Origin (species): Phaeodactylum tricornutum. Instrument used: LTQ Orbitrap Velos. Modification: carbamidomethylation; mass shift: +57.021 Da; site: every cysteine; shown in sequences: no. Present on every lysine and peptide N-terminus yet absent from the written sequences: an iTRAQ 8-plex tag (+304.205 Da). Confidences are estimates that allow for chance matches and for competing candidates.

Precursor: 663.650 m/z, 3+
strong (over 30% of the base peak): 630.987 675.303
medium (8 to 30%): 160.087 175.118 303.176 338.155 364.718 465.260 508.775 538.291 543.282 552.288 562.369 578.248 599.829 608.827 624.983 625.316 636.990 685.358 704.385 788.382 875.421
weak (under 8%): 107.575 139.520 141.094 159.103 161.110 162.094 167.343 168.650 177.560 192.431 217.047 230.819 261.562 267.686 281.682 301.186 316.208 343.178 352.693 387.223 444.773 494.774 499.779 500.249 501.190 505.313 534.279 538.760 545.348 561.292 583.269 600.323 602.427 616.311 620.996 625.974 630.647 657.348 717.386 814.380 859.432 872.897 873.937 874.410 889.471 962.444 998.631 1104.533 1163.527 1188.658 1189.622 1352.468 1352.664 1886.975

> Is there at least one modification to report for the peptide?
Yes, the peptide has phosphorylation on S4.

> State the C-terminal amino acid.
Arginine, i.e. R.

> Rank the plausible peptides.
RTPS(+79.97)SNSSLPSNSDR
Chance of being right: 98%

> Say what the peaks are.
  175.12 y(1)
  578.25 y(5)
  675.30 y(6)
  338.16 y(6) 2+
  788.38 y(7)
  875.42 y(8)
  962.44 y(9)
  538.76 y(10) 2+
  1163.53 y(11)
  562.37 b(2)
  281.68 b(2) 2+
  545.35 b(2)-NH3
  364.72 b(4)-H3PO4 2+
  465.26 b(6)-H3PO4 2+
  508.78 b(7)-H3PO4 2+
  552.29 b(8)-H3PO4 2+
  608.83 b(9)-H3PO4 2+
  657.35 b(10)-H3PO4 2+
  630.99 precursor-H3PO4 3+
  501.19 int. PSNSD

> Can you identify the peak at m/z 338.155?
Ion: y(6) 2+. m/z: 338.155. Corresponds to the last 6 residues (PSNSDR), charge 2+.